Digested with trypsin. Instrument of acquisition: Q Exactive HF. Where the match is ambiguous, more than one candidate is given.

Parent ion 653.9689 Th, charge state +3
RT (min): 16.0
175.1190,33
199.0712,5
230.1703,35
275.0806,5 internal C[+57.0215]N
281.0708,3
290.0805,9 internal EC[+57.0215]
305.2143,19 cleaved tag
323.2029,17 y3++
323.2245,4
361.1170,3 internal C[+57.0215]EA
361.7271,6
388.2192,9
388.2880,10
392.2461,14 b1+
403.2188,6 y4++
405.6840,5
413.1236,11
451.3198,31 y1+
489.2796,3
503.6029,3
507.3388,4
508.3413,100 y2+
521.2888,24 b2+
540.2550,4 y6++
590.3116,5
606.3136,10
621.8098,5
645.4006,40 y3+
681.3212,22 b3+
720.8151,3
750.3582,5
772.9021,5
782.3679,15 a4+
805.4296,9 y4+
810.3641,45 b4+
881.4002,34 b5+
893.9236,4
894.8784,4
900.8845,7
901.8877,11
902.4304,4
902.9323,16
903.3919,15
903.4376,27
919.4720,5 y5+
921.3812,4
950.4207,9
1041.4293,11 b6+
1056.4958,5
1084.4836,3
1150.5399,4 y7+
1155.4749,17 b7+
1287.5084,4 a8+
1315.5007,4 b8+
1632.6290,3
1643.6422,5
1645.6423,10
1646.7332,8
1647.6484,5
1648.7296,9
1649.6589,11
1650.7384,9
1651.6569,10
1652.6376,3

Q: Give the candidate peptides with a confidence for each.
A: [+304.2071]-SEC[+57.0215]EAC[+57.0215]NC[+57.0215]HGK[+304.2071]
Certainty: 99%
Could also be: -

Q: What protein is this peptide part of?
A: Laminin subunit alpha-2 (Lama2, Q60675), residues 335 to 345.